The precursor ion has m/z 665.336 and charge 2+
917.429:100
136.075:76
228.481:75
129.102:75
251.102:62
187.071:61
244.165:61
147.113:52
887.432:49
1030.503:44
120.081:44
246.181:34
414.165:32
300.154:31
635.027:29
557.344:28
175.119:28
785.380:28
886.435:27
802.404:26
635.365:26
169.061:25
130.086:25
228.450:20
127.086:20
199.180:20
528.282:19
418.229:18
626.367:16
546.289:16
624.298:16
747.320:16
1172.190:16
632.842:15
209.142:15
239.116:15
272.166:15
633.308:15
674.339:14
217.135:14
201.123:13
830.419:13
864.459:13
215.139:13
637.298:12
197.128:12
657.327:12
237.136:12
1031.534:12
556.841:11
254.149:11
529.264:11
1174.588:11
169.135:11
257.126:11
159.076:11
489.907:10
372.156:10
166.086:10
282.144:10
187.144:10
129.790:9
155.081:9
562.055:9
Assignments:
147.113	y1
246.181	y2
418.229	y4
546.289	y5
674.339	y6
802.404	y7
917.429	y8
187.071	b2
300.154	b3
129.102	y1-H2O
130.086	y1-NH3
528.282	y5-H2O
529.264	y5-NH3
657.327	y6-NH3
785.380	y7-NH3
169.061	b2-H2O
282.144	b3-H2O
159.076	a2
Peptide call: EGLLDQQQGDVK, 0.99
Modified residues: none | Formula: C55H92N16O22 | Theoretical neutral mass: 1328.6572 Da | Matched intensity: 36% | Backbone bonds with an ion: 9 of 11 | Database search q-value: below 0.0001 | Species: Homo sapiens | Residues the ladder does not order: E1-G2, G9-D10

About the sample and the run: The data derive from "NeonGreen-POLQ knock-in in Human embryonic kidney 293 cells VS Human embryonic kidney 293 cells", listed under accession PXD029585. The sample derives from Homo sapiens. Experimental condition: strain: HEK-293T; material: nuclear extract; extract: mNeonGreen-Trap immunoprecipitation. Protein digestion was performed with trypsin. The measurements used Orbitrap Exploris 480 as the mass spectrometer and HCD for fragmentation.